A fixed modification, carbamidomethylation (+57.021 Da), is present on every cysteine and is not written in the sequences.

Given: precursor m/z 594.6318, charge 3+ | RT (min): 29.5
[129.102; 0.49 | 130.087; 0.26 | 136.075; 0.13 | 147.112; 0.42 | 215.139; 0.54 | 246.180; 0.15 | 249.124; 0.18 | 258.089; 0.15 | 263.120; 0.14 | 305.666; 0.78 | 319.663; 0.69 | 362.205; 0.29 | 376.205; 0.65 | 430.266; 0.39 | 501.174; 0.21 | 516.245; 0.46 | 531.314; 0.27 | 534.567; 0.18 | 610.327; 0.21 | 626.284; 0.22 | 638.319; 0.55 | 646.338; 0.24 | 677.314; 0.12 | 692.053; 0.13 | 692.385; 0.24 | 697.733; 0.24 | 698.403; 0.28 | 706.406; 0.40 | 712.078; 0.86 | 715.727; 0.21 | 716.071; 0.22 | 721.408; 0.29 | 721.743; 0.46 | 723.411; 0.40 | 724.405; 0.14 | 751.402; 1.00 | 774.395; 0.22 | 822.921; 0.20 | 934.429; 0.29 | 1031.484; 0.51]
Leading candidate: HCRAILPCQDTPSVK
Conf.: secure, 99%
Mods: only the fixed ones | Elemental formula: C74H124N24O23S2 | Precursor mass error: +1.3 ppm | Intensity explained: 59% | Backbone bonds with an ion: 11 of 14 | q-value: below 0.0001 | Protein's organism: Homo sapiens | Precursor neutral mass: 1780.874 Da | Residues the ladder does not order: C2-A4, P12-S13
Identified fragments:
129.10 → y1-H2O
130.09 → y1-NH3
147.11 → y1
246.18 → y2
258.09 → internal PC
263.12 → b4^2+
319.66 → b5^2+
376.21 → b6^2+
430.27 → y4
501.17 → internal PCQD
516.25 → y9^2+
531.31 → y5
610.33 → a5
626.28 → b10^2+
638.32 → b5
646.34 → y6
723.41 → a6
751.40 → b6
774.40 → y7
822.92 → y14^2+
934.43 → y8
1031.48 → y9

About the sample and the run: The material is from Homo sapiens. Experimental condition: material: L-PRF conditioned medium; extract: conditioned medium, 3 kDa ultrafiltration. The digesting enzyme was trypsin. The peptide ions were fragmented by HCD; the mass spectrometer was LTQ Orbitrap Elite.